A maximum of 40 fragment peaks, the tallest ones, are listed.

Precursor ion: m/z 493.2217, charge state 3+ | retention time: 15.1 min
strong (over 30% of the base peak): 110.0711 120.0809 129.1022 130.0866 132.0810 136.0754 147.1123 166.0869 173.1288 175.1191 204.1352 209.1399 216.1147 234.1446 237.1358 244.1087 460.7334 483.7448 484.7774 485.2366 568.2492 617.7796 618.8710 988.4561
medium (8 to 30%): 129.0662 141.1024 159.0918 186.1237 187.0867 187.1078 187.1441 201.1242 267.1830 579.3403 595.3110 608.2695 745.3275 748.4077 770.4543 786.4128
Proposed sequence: GWVM[Oxidation]TAAHC[Carbamidomethyl]VDSK
Certainty: 99%
Lower-ranked matches: none
Modifications: oxidation on M4 and carbamidomethylation on C9
Chemical formula: C62H96N18O20S2
Mass error: -3.9 ppm
Backbone bonds with an ion: 7 of 12
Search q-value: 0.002
Order not shown by the fragments: G1-W2, T5-A7, C9-D11
Peaks accounted for: 129.1022 -> y1-H2O, 147.1123 -> y1, 110.0711 -> imm. H, 244.1087 -> b2, 234.1446 -> y2, 216.1147 -> a2, 617.7796 -> y11^2, 130.0866 -> y1-NH3, 988.4561 -> y9, 166.0869 -> y3-H2O^2, 568.2492 -> y10^2, 159.0918 -> imm. W, 608.2695 -> y5, 745.3275 -> y6

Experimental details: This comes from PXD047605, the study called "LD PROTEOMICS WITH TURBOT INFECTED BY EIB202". The sample comes from Scophthalmus maximus. Conditions of this sample: material: liver lipid droplets; time: 48 hours post-injection; treatment: PBS injection (control). Protein digestion was performed with trypsin. Instrument = Q Exactive HF; fragmentation = HCD.